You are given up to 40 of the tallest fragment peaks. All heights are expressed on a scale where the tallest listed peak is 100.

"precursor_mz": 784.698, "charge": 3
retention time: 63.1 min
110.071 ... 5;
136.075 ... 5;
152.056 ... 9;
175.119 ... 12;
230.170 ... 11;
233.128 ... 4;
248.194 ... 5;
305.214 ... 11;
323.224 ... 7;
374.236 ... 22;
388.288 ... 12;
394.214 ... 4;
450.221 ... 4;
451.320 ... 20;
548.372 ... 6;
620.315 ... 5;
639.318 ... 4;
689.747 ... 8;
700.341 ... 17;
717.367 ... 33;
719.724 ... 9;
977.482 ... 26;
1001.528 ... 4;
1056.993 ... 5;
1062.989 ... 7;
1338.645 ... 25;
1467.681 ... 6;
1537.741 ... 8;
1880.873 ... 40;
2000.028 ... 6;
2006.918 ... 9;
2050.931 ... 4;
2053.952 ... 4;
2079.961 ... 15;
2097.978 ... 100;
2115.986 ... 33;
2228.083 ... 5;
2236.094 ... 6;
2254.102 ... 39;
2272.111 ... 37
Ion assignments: 136.075 -> Y immonium | 175.119 -> y(1) | 305.214 -> tag ion | 394.214 -> b(4)-H3PO4++ | 620.315 -> y(5) | 639.318 -> b(8)-H3PO4++ | 700.341 -> y(6)-NH3 | 717.367 -> y(6) | 977.482 -> y(8) | 1338.645 -> y(11) | 1467.681 -> y(12) | 1537.741 -> b(10)-H3PO4 | 1880.873 -> y(15)
Assignment: [TMTpro]-S[Phospho]PC[Carbamidomethyl]REPYTPYPPGYQR, probability 90%
PTMs: a TMTpro tag on the N-terminus, phosphorylation on S1 and carbamidomethylation on C3
Molecular formula: C96[13C]7H152N25[15N]2O32PS
Theoretical neutral mass: 2351.0731 Da
Intensity explained: 33%
Bonds covered: 7 of 15
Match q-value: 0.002
From protein: FAT atypical cadherin 1 (Fat1, A0A1L1SQU7)
Residues: 4567-4582
Species: Mus musculus
Order not shown by the fragments: P2-R4, P6-T8, P9-Y10, P12-Q15

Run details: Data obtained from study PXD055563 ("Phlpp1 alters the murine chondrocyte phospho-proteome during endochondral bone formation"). The sample was prepared from Mus musculus. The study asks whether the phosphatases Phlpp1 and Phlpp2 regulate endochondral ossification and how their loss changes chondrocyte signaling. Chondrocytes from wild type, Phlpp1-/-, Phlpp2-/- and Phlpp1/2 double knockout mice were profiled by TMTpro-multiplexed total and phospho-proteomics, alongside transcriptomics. Sample conditions: material: chondrocytes; extract: phosphopeptide enriched (Fe-NTA); fraction: 03. Proteins were digested with trypsin. What were the spectra measured on? Orbitrap Fusion Lumos.